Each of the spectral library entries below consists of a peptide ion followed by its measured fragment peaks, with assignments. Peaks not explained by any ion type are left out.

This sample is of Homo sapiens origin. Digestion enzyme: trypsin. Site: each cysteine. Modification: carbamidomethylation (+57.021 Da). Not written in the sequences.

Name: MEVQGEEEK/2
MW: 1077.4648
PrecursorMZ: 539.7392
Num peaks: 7
470.207 21 b4-H2O
591.261 100 y5
719.318 31 y6
801.365 31 y7-NH3
818.388 83 y7
930.416 26 y8-NH3
947.437 36 y8
Probability correct: 98%

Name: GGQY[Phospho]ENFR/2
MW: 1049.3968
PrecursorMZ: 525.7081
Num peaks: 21
322.185 11 y2
436.230 27 y3
459.676 17 y6-H2O++
460.172 37 y6-NH3++
468.686 14 y6++
469.114 3 b4-NH3
486.136 6 b4
488.682 28 y7-NH3++
497.193 12 y7++
516.698 6 parent-H2O++
517.192 29 parent-NH3++
547.261 19 y4-H2O
548.244 5 y4-NH3
565.277 52 y4
598.158 8 b5-NH3
615.175 5 b5
790.289 2 y5-H2O
791.277 4 y5-NH3
808.305 100 y5
919.332 13 y6-NH3
936.364 8 y6
Probability correct: 99%

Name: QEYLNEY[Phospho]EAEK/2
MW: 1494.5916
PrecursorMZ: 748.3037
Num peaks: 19
258.105 12 b2
403.156 10 b3-H2O
421.171 19 b3
476.239 12 y4
516.251 6 b4-H2O
517.234 16 b4-NH3
538.221 17 y8++
538.722 18 y8++ M+1
619.747 10 y9++
719.267 23 y5
739.300 90 parent-H2O++
739.782 5 parent-NH3++
739.799 100 parent-H2O++ M+1
760.329 8 b6-NH3
848.307 48 y6
944.339 6 y7-H2O
962.353 78 y7
1075.441 18 y8
1238.493 21 y9
Probability correct: 99%